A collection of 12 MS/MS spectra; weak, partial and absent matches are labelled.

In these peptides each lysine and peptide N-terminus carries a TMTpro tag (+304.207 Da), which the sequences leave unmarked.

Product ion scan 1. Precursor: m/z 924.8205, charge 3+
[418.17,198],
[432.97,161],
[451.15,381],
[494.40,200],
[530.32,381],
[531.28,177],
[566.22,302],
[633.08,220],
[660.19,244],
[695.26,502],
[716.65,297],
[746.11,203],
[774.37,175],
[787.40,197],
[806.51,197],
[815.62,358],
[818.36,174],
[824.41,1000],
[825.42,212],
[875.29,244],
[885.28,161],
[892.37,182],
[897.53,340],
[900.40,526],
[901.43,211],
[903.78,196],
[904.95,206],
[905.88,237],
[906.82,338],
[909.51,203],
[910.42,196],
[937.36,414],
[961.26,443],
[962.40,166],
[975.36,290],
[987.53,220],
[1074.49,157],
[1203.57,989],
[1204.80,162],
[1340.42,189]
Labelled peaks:
- y1 +K, 451.15
- y2 +D, 566.22
- y3 +E, 695.26
- y4 +E, 824.41
- y5 +I, 937.36
- b1 +I, 418.17
- b5, 787.40
- b6 +L, 900.40
- b7 +S, 987.53
- b7^2, 494.40
- b8 +S, 1074.49
- b9 +E, 1203.57
- b13^2, 818.36
- b16^2 +AEI, 975.36
- b15-H2O^2, 909.51
- y4 M+1, 825.42
- b6 M+1, 901.43
Ranking:
- IIANALSSEPAC(+47.98)LAEIEEDK: 0.85
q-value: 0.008
Neutral mass: 2771.440 Da

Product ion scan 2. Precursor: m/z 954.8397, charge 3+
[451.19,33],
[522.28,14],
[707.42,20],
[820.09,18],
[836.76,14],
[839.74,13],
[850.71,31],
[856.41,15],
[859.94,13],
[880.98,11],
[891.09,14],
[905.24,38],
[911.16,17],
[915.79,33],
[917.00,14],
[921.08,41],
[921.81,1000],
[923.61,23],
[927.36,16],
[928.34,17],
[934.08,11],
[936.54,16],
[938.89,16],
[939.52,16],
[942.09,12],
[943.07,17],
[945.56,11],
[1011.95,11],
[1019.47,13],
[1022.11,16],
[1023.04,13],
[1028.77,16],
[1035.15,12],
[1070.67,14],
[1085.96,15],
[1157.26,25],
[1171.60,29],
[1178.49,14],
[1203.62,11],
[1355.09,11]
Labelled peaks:
- y1 +K, 451.19
- b11^2, 707.42
- b8-NH3, 1171.60
Ranking:
- EVSPLTQEGAPEDVPDGGQISK via the M+1 peak: 0.60
- LEMEENQLKNEMQDAK: 0.05
The evidence is split between these peptides.
Neutral mass: 2861.497 Da (M+1 peak)

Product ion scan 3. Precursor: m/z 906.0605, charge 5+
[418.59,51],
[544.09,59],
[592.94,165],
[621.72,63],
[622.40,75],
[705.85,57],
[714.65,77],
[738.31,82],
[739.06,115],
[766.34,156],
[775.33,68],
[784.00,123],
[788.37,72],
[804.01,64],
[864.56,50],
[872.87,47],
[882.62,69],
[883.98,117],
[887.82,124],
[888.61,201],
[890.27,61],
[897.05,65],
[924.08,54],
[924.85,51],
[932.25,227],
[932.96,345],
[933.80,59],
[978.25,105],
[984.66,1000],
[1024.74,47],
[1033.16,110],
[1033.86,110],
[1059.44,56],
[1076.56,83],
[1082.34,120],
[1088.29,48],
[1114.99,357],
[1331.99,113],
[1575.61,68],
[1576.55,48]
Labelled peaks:
- y11^2, 784.00
- y13^2 +TV, 883.98
- y14^2 +P, 932.96
- y16^3 +LK, 804.01
- y21^3, 984.66
- y23^3 +EF, 1076.56
- b8^2, 592.94
- b11 +DEF, 1575.61
- b11^2, 788.37
- b18^2, 1331.99
- y21-H2O^3, 978.25
- b11 M+1, 1576.55
Ranking:
- SIDDTSNFDEFPESDILKPTVATSNHPETDYK via the M+1 peak: 0.90
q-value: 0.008
Neutral mass: 4525.266 Da (M+1 peak)

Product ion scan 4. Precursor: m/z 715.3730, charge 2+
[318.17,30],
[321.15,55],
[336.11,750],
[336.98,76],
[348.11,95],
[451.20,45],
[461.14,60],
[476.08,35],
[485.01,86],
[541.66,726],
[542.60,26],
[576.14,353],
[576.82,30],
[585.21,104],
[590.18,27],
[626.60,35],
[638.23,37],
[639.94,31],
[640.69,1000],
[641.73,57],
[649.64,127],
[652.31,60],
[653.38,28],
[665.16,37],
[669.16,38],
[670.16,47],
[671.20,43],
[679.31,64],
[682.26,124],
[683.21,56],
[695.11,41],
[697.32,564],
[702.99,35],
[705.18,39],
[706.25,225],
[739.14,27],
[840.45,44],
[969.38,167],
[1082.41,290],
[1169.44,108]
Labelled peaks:
- y3 +SEL, 348.11
- y4 +I, 461.14
- y5 +E, 590.18
- b3 +FAE, 652.31
- b5 +ST, 840.45
- b6 +E, 969.38
- b7 +I, 1082.41
- b8 +S, 1169.44
- prec-H2O^2, 706.25
- b3 M+1, 653.38
Ranking:
- FAESTEISEL: 0.90
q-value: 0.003
Neutral mass: 1428.731 Da

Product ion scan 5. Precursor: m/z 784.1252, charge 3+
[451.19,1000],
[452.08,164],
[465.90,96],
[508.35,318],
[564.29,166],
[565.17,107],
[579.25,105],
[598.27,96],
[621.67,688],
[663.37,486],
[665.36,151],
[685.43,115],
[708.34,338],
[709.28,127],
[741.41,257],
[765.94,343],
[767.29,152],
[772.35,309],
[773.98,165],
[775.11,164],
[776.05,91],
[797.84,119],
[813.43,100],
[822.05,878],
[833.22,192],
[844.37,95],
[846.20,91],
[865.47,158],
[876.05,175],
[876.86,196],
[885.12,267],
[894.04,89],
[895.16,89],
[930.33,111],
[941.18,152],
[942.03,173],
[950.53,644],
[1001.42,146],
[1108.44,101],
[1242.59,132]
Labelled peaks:
- y1 +K, 451.19
- y2 +L, 564.29
- y4 +SG, 708.34
- y8, 1108.44
- y12^2, 767.29
- y14^2 +PG, 844.37
- b4, 663.37
- b7 +PGL, 930.33
- b8 +A, 1001.42
- b10 +QI, 1242.59
- b10^2, 621.67
- b11^2 +S, 665.36
- b14^2 +NQA, 822.05
- b15^2 +S, 865.47
- b16^2 +G, 894.04
- b17^2 +L, 950.53
- b16-H2O^2, 885.12
- y1 M+1, 452.08
- y4 M+1, 709.28
Ranking:
- ASSLPGLAQISNQASGLK: 0.99
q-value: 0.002
Neutral mass: 2349.354 Da

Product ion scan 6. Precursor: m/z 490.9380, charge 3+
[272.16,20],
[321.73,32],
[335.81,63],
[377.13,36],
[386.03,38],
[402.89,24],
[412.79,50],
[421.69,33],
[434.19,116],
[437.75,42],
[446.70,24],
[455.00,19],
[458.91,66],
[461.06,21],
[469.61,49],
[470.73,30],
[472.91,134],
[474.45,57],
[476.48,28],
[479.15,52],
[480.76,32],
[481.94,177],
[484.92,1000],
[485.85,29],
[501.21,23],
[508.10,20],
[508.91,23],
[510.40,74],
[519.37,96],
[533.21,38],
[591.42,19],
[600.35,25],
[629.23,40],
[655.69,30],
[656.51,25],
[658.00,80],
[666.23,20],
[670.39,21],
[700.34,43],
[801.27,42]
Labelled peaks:
- y2 +PR, 272.16
- y4 +TQ, 501.21
- y5 +Q, 629.23
- y6 +A, 700.34
- y7 +T, 801.27
- y8^2 +H, 469.61
- y9^2 +V, 519.37
- b1 +E, 434.19
- b2 +V, 533.21
- b3 +H, 670.39
- b5^2 +TA, 421.69
- b8^2 +QTQ, 600.35
- prec-H2O^3, 484.92
Ranking:
- EVHTAQTQPR: 0.99
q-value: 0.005
Neutral mass: 1469.792 Da

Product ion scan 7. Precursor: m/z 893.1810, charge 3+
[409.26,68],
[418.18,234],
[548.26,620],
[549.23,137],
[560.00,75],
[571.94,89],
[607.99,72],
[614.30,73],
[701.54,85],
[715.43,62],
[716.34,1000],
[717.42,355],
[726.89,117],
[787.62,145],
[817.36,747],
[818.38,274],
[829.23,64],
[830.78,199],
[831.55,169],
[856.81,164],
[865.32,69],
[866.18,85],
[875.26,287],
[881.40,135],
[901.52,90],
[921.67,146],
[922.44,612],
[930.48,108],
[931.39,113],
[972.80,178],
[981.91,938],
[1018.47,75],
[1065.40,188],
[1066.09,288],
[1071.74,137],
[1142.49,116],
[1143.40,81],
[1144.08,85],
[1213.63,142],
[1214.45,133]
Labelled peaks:
- y2 +PK, 548.26
- y4 +PA, 716.34
- y5 +T, 817.36
- y5^2, 409.26
- y6 +I, 930.48
- b1 +L, 418.18
- b3 +PV, 614.30
- b6 +SSL, 901.52
- b9 +GLA, 1142.49
- b9^2, 571.94
- b10 +A, 1213.63
- b12^2 +ST, 701.54
- b14^2 +N(+0.98)G, 787.62
- b15^2 +S, 830.78
- b17^2 +SI, 931.39
- b18^2 +T, 981.91
- b20^2 +PA, 1065.40
- b16-H2O^2, 865.32
- b17-H2O^2, 922.44
- y2 M+1, 549.23
- y4 M+1, 717.42
- y5 M+1, 818.38
- b9 M+1, 1143.40
- b10 M+1, 1214.45
Ranking:
- LPVSSLGLAASTN(+0.98)GSSITPAPK: 0.85
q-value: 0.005
Neutral mass: 2676.521 Da

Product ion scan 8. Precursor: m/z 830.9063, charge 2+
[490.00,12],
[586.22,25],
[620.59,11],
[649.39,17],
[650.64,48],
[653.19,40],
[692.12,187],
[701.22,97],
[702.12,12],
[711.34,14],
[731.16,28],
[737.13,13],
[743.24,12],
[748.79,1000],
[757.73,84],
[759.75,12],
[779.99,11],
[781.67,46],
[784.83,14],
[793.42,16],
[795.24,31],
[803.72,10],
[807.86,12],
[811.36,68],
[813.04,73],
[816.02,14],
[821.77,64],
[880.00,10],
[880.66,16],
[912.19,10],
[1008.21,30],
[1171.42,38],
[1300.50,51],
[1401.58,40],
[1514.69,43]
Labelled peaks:
- y5, 653.19
- b6, 1008.21
- b7 +Y, 1171.42
- b8 +E, 1300.50
- b9 +T, 1401.58
- b10 +L, 1514.69
- b4-H2O, 731.16
- prec-H2O^2, 821.77
Ranking:
- SDLEMQYETLQ: 0.90
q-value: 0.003
Neutral mass: 1659.798 Da

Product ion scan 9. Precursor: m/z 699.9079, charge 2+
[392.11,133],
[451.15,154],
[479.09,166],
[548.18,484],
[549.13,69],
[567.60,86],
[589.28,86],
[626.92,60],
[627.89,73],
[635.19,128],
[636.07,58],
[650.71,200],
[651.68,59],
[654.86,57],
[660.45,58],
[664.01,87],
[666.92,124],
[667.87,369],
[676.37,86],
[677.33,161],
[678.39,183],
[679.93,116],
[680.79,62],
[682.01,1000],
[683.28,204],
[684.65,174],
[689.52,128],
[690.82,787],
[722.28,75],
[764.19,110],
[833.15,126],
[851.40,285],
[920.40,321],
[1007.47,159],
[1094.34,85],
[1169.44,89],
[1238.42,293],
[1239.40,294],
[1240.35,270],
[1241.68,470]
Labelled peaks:
- y3 +SPK, 635.19
- y4 +S, 722.28
- y6 +PT, 920.40
- y7 +S, 1007.47
- b1 +S, 392.11
- b2 +S, 479.09
- b4 +PT, 677.33
- b5 +S, 764.19
- b6 +S, 851.40
- y1 or a2, 451.15
- a3 or y2, 548.18
- prec-H2O^2, 690.82
- y3 M+1, 636.07
Ranking:
- SSPTSSPK: 0.99
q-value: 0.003
Neutral mass: 1397.801 Da

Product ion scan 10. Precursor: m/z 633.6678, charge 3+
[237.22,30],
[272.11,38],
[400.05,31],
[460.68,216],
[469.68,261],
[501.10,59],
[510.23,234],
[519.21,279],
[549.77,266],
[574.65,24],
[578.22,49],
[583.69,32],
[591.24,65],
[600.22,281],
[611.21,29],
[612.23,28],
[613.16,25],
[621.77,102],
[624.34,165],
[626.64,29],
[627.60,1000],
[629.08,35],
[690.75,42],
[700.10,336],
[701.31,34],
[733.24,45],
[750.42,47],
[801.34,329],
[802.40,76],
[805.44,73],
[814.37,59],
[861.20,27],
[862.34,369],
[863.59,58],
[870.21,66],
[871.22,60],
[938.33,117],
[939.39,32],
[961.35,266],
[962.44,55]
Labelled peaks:
- y2 +PR, 272.11
- y3 +Q, 400.05
- y5 +QT, 629.08
- y7 +TA, 801.34
- y8 +H, 938.33
- y8^2, 469.68
- y10^2 +EV, 583.69
- b2 +VD, 519.21
- b4 +DV, 733.24
- b5 +E, 862.34
- b6 +V, 961.35
- b7^2 +H, 549.77
- b8^2 +T, 600.22
- b11^2 +AQT, 750.42
- b12^2 +Q, 814.37
- y5-H2O, 611.21
- y9-H2O^2, 510.23
- y10-H2O^2, 574.65
- y11-H2O^2, 624.34
- b8-H2O^2, 591.24
- y8-H2O^2 or y12^3, 460.68
- y6 or b10^2, 700.10
- prec-H2O^3, 627.60
- y7 M+1, 802.40
- y8 M+1, 939.39
- b6 M+1, 962.44
Ranking:
- VDDVEVHTAQTQPR: 0.99
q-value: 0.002
Neutral mass: 1897.982 Da

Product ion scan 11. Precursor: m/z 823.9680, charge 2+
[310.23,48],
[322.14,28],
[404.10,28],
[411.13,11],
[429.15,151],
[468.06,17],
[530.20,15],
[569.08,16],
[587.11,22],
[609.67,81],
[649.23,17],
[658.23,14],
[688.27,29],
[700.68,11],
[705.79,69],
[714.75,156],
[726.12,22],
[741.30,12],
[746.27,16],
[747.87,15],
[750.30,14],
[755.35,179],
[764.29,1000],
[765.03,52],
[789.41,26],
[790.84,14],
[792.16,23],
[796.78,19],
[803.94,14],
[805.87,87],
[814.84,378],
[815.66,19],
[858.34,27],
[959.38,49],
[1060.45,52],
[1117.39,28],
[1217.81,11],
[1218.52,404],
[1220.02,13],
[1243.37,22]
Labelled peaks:
- y4, 429.15
- y5 +T, 530.20
- y6 +G, 587.11
- y7 +T, 688.27
- y8 +T, 789.41
- y13, 1243.37
- b1 +V, 404.10
- b6, 858.34
- b7 +T, 959.38
- b8 +T, 1060.45
- b9 +G, 1117.39
- b10 +T, 1218.52
- prec-H2O^2, 814.84
Ranking:
- VTGPQATTGTPLVT: 0.90
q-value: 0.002
Neutral mass: 1645.921 Da

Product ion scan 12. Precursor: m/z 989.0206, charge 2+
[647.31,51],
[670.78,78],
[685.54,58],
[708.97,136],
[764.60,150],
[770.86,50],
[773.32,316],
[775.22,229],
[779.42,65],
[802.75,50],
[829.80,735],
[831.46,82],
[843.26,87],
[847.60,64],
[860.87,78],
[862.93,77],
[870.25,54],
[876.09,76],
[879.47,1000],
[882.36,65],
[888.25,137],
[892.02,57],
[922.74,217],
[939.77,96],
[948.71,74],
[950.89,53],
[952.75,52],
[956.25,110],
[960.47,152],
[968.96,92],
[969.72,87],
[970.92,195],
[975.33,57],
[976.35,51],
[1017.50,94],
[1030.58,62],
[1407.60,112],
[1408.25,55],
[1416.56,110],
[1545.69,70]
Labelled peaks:
- y9, 960.47
- b4, 775.22
- b5 +L, 888.25
- b6 +E, 1017.50
- b10, 1416.56
- b11 +E, 1545.69
- b5-H2O, 870.25
Ranking:
- DELILEGNDIELVSN: 0.90
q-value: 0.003
Neutral mass: 1976.027 Da

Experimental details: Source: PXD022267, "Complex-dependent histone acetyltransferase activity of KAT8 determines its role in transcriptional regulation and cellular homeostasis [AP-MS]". The sample originates from Homo sapiens. Recorded for this sample: strain: THP-1; material: cells, anti-FLAG immunoprecipitate; treatment: anti-FLAG pull-down; mixed bait: parental, FLAG-KANSL2, FLAG-KANSL3, FLAG-KAT8. The protease here was trypsin. MS/MS on Orbitrap Fusion Lumos, fragmentation by CID. Fragment tolerance: 0.5 m/z.